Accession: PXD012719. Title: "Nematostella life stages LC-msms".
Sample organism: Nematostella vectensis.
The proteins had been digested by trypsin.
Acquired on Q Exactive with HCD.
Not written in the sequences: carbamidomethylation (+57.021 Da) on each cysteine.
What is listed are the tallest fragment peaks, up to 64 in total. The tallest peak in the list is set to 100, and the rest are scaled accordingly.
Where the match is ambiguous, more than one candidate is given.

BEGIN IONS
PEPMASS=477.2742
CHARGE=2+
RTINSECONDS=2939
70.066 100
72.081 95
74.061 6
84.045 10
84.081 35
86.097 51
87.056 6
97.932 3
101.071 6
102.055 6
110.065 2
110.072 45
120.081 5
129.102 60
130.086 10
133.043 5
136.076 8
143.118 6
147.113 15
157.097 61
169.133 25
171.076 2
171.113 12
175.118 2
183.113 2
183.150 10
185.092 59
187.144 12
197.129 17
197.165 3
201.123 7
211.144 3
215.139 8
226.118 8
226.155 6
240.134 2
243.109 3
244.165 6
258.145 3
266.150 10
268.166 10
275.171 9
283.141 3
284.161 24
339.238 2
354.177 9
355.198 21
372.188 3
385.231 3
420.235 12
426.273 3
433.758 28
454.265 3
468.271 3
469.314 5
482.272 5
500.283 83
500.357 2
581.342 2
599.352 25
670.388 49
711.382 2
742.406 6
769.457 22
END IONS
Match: SPVAVPQGAK
Confidence in the match: near certain, 99%
Theoretical neutral mass: 952.5342 Da; Error: -0.3 ppm; Share of listed intensity explained: 78%; Backbone bonds with an ion: 7 of 9; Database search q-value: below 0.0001; Precursor neutral mass: 952.534 Da
Assignments:
70.066: imm. P
72.081: imm. V
84.045: imm. Q-NH3
84.081: imm. K-NH3
101.071: imm. Q
129.102: y1-H2O
130.086: y1-NH3
143.118: int. VA-CO
147.113: y1
157.097: a2
169.133: int. PV-CO
171.113: int. VA
185.092: b2
197.129: int. PV
201.123: y2-NH3
226.118: int. PQ
258.145: y3-NH3
266.150: b3-H2O
268.166: int. PVA
275.171: y3
283.141: int. PQG
284.161: b3
354.177: int. PQGA
355.198: b4
385.231: y8 2+
426.273: a5
433.758: y9 2+
454.265: b5
468.271: p-H2O 2+
500.283: y5
599.352: y6
670.388: y7
769.457: y8